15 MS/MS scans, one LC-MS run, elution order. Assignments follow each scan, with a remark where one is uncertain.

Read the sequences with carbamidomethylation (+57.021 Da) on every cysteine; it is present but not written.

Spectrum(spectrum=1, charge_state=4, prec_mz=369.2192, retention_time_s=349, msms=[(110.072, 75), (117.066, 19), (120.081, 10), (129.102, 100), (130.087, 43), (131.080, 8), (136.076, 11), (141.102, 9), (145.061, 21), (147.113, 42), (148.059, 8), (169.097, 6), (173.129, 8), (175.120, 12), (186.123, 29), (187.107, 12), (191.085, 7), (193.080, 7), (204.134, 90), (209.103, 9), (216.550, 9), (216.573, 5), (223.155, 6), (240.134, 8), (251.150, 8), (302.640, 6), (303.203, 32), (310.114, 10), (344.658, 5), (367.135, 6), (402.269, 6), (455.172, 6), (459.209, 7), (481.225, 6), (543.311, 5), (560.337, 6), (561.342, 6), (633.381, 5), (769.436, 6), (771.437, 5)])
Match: none found

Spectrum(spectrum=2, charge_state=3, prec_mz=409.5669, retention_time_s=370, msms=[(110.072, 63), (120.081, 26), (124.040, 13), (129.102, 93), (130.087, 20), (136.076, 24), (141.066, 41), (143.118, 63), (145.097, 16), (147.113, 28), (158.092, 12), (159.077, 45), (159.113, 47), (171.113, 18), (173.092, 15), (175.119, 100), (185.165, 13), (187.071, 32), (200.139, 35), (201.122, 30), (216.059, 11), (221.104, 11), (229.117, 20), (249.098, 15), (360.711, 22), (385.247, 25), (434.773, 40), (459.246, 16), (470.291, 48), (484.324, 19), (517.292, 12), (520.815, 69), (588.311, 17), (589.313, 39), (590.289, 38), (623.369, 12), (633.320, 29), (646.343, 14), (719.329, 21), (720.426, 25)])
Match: GETAVERPLVR
Match confidence: strong, 95%
Intensity explained: 30%
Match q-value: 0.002
Organism: Brachypodium distachyon
Order not shown by the fragments: G1-E2, V5-R7, P8-V10
Fragment annotation: y1-NH3 = 158.09, a2 = 159.08, y1 = 175.12, b2 = 187.07, y7++ = 434.77, y8++ = 470.29, y4 = 484.32, y9++ = 520.82

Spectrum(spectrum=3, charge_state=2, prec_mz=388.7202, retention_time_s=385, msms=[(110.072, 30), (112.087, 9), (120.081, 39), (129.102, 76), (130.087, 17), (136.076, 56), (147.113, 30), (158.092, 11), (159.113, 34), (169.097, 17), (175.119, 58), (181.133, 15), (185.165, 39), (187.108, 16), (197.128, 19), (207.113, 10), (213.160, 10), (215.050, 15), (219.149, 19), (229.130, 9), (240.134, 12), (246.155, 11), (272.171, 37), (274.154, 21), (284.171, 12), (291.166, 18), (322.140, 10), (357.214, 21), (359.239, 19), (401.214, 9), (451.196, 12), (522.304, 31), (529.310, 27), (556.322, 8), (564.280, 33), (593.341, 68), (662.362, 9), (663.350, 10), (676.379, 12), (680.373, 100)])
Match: LVLCSGK
Match confidence: strong, 95%
Intensity explained: 26%
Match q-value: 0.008
Order not shown by the fragments: S5-G6
Fragment annotation: y1-H2O = 129.10, y1-NH3 = 130.09, y1 = 147.11, a2 = 185.17, y2-NH3 = 187.11, b2 = 213.16, y3 = 291.17, y4 = 451.20, y5 = 564.28, y6 = 663.35

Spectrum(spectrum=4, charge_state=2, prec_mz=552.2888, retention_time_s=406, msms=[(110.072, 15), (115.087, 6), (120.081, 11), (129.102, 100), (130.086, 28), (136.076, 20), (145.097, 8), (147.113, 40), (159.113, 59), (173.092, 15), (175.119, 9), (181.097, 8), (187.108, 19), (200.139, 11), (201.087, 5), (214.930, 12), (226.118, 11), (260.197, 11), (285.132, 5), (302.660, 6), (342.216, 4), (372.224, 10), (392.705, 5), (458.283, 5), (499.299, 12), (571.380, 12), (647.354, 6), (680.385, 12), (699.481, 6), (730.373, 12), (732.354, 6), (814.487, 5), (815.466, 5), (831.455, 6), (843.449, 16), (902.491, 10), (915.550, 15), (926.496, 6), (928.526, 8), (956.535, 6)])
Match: TAFHFQPQK
Match confidence: strong, 85%
Lower-ranked matches: none of these - very weak, 15%
Intensity explained: 43%
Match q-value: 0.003
Organism: Brachypodium distachyon
Order not shown by the fragments: T1-A2, F5-Q6, P7-Q8
Fragment annotation: immonium H = 110.07, immonium F = 120.08, y1-H2O = 129.10, y1-NH3 = 130.09, a2 = 145.10, y1 = 147.11, b2 = 173.09, y3 = 372.22, y6++ = 392.71, y5 = 647.35, b6 = 732.35

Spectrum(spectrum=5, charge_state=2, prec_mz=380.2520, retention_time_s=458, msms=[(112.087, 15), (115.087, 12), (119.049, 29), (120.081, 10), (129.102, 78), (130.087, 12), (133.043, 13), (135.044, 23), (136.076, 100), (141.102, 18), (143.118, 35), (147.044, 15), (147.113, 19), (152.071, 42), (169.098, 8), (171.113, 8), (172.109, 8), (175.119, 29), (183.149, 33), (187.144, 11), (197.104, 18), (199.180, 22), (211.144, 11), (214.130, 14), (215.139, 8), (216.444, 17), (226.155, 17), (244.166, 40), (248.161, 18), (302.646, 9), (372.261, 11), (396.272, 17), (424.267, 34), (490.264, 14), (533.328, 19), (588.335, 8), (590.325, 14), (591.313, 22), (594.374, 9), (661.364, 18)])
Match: IIATITK
Match confidence: moderate, 70%
Lower-ranked matches: none of these - very weak, 30%
Fragment annotation: y1-H2O = 129.10, y1-NH3 = 130.09, y1 = 147.11, a2 = 199.18, y2 = 248.16, y5 = 533.33

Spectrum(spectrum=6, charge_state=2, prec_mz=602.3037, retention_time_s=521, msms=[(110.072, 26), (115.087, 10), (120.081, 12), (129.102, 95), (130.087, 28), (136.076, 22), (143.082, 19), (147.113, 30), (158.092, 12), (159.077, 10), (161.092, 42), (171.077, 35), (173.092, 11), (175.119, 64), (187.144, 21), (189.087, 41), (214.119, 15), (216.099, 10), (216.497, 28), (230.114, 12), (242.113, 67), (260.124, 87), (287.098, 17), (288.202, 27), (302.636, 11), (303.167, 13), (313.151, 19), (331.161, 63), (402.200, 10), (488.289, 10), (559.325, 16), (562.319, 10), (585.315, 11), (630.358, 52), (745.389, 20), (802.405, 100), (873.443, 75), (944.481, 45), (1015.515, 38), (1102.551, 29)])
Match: unknown

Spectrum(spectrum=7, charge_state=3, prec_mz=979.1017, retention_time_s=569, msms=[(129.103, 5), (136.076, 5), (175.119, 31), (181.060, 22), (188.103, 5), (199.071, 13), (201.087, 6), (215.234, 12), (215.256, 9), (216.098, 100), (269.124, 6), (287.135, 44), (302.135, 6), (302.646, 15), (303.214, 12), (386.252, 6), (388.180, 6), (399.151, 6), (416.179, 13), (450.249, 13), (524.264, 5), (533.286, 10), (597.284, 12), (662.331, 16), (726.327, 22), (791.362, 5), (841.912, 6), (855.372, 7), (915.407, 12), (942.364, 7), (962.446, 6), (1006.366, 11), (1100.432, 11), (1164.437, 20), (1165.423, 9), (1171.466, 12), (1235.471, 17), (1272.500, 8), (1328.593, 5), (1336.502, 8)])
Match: unassigned

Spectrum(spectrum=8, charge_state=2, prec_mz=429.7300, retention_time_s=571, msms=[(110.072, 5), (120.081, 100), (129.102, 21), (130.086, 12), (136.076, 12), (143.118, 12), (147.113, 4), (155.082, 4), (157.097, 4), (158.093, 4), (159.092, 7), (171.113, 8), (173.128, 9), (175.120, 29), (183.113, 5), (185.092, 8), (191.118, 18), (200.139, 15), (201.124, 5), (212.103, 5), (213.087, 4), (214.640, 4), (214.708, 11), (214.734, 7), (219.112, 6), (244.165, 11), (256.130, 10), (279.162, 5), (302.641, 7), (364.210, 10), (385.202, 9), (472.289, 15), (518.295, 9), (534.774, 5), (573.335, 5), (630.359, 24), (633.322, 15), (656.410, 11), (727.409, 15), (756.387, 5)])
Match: MPGGVLER
Match confidence: moderate, 80%
Lower-ranked matches: none of these - very weak, 20%
Fragment annotation: y1-NH3 = 158.09, y1 = 175.12, y7++ = 364.21, y5 = 573.34, y6 = 630.36, y7 = 727.41

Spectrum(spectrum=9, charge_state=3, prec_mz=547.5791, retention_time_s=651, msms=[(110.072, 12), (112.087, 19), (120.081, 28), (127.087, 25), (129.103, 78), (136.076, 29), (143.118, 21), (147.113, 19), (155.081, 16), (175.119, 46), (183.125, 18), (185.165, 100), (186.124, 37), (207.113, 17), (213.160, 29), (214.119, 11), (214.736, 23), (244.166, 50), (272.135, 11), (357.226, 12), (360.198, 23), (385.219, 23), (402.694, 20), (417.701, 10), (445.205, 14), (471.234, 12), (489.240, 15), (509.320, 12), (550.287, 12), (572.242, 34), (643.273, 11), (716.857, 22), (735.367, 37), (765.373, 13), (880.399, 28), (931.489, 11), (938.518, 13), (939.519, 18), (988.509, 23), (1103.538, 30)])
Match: unidentified

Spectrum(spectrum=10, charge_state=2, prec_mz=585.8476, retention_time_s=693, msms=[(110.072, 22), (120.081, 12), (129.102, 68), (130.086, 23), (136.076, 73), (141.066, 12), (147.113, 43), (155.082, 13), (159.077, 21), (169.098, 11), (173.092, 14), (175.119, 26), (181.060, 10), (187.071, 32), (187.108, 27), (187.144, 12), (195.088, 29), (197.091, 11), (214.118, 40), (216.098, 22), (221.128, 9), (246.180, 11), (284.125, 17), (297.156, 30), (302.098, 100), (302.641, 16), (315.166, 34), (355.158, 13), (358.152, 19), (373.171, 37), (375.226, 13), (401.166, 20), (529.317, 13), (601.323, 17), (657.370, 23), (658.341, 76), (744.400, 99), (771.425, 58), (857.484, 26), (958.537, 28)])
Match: (ac)-ATSARPLVSVK
Match confidence: strong, 85%
Lower-ranked matches: none of these - very weak, 15%
Intensity explained: 22%
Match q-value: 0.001
Organism: Brachypodium distachyon
Order not shown by the fragments: T2-A4, R5-S9
Fragment annotation: y1-H2O = 129.10, y1-NH3 = 130.09, y1 = 147.11, a2 = 187.11, b2-H2O = 197.09, y2 = 246.18, b3-H2O = 284.13, b4-H2O = 355.16, b4 = 373.17, y10++ = 529.32
Another precursor seems to contribute: ADDVIGPEVEK (2+, m/z 586.30): b2 = 187.07, b3 = 302.10, y3 = 375.23, b4 = 401.17, y5 = 601.32, y6 = 658.34, y7 = 771.43

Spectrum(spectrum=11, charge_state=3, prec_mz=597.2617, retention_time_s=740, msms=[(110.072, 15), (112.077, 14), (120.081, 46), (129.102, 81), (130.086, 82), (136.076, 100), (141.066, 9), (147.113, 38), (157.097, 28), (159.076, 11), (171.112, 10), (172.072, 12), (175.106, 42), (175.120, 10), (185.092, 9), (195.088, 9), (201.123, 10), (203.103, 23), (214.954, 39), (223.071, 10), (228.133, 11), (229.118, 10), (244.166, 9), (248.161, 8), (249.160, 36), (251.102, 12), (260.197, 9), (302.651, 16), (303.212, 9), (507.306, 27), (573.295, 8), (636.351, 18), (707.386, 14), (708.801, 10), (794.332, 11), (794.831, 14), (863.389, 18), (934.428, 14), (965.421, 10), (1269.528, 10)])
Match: none found

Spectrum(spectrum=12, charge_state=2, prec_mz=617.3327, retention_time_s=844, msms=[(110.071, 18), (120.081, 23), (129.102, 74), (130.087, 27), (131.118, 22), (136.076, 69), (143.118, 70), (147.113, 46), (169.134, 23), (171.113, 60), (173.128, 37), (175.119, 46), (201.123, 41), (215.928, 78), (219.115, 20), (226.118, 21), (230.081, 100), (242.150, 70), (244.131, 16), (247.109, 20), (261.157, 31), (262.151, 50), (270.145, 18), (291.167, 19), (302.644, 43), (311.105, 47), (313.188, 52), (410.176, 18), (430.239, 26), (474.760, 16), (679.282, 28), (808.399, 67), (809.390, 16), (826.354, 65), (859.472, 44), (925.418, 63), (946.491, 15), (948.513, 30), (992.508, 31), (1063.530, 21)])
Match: LSSSPCVLVSGK
Match confidence: moderate, 65%
Lower-ranked matches: LSSSPCVIVSGK - very weak, 25%
These differ only by I and L, which have the same mass.
Fragment annotation, assuming the first: y1-H2O = 129.10, y1-NH3 = 130.09, y1 = 147.11, a2 = 173.13, b2 = 201.12, b3-H2O = 270.15, y3 = 291.17, y8++ = 430.24, y8 = 859.47

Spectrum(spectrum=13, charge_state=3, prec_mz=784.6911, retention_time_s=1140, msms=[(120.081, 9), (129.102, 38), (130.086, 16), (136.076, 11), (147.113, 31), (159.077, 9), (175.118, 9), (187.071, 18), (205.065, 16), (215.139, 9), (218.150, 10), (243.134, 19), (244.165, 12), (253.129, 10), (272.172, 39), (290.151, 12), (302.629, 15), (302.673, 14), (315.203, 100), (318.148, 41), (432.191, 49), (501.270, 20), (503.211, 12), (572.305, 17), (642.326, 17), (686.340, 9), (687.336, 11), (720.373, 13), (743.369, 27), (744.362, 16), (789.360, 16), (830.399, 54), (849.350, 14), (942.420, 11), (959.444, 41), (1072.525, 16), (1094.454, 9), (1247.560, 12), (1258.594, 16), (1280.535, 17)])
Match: none found

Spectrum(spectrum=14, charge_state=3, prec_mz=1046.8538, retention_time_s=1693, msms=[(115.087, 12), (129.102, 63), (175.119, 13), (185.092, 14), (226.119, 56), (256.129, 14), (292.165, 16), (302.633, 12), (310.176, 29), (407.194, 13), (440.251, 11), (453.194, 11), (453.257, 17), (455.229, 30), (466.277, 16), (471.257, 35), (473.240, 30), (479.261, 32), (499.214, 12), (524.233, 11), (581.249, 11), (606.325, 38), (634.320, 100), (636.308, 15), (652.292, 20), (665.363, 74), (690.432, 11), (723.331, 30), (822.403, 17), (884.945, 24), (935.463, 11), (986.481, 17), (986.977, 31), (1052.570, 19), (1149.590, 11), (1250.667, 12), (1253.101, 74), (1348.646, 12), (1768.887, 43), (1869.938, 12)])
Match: unassigned

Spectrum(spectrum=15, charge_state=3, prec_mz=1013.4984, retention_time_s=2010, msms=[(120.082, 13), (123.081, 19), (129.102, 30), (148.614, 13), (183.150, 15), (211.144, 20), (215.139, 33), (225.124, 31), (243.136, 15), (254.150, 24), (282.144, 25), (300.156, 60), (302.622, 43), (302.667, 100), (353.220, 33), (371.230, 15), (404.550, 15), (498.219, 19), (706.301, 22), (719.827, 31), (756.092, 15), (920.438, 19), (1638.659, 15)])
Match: unassigned

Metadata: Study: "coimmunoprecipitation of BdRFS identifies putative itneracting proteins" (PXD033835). Sample species: Brachypodium distachyon. Proteins were subjected to digestion with trypsin. Spectra from Q Exactive HF, fragmentation method HCD.